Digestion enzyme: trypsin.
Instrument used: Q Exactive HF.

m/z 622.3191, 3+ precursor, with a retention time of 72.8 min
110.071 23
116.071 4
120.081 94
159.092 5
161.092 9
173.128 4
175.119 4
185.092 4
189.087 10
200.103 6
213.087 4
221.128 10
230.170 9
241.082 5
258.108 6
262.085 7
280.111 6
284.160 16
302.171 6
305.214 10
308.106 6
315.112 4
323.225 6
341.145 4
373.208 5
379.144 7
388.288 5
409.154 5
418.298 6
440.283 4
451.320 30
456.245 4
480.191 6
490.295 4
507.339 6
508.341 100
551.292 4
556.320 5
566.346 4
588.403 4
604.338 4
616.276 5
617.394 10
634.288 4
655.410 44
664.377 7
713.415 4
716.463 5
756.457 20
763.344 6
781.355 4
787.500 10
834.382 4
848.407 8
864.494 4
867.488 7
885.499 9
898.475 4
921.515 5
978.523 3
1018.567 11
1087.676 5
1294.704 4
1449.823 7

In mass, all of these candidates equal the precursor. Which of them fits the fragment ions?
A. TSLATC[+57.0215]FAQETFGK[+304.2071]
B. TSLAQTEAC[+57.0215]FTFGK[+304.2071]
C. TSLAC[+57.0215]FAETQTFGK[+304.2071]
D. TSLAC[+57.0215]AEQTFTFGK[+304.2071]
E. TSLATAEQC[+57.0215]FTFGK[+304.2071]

A

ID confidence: very strong
Marked peaks: y1 (451.320); y2 (508.341); y3 (655.410); y4 (756.457); y5 (885.499); b2 (189.087); b3 (302.171); b4 (373.208); b6 (634.288); b7 (781.355); y5-H2O (867.488); b3-H2O (284.160); b5-H2O (456.245); b6-H2O (616.276); b7-H2O (763.344); b8-H2O (834.382); a2 (161.092); int(AQ) (200.103); int(QE) (258.108); int(TC[+57.0215]) (262.085); int(C[+57.0215]F-CO) (280.111); int(C[+57.0215]F) (308.106); int(C[+57.0215]FA) (379.144); int(TC[+57.0215]F) (409.154); int(ATC[+57.0215]F) (480.191); imm F (120.081); whole tag (305.214)